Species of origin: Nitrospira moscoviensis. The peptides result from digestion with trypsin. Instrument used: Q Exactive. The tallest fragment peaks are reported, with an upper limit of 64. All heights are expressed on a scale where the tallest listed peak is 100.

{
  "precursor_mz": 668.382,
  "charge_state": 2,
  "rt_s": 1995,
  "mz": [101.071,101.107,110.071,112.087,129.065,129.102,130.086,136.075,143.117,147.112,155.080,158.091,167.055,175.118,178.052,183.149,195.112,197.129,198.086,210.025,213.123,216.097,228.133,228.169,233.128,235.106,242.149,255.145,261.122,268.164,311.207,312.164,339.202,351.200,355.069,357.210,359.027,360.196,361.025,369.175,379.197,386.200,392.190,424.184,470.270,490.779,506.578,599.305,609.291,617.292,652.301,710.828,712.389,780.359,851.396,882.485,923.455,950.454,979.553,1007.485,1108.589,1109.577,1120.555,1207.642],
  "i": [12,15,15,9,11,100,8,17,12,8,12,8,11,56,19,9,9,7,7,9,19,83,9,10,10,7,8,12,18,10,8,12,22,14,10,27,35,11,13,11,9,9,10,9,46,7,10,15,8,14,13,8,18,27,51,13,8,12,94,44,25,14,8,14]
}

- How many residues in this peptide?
  12 residues.

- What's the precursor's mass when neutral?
  Neutral mass = 2 × (m/z − 1.00728) = 1334.749 Da.

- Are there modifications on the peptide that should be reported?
  The answer is no.

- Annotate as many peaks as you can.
  y1	175.118
y4	470.270
y5	599.305
y6	712.389
y8	882.485
y9	979.553
y10	1108.589
y11	1207.642
b2	228.169
b3	357.210
y1-NH3	158.091
y2-NH3	255.145
b3-H2O	339.202
a1	101.107
internal PGL	268.164
immonium R-NH3	112.087

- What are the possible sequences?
  KVEPGLLEPTPR (firm, 99%)
Apparently also in the isolation window: TNLGVAYQEQGR, 2+, precursor 668.33. Ions: b2 216.097, y3 360.196, b4 386.200, y5 617.292, y6 780.359, y7 851.396, y8 950.454, y9 1007.485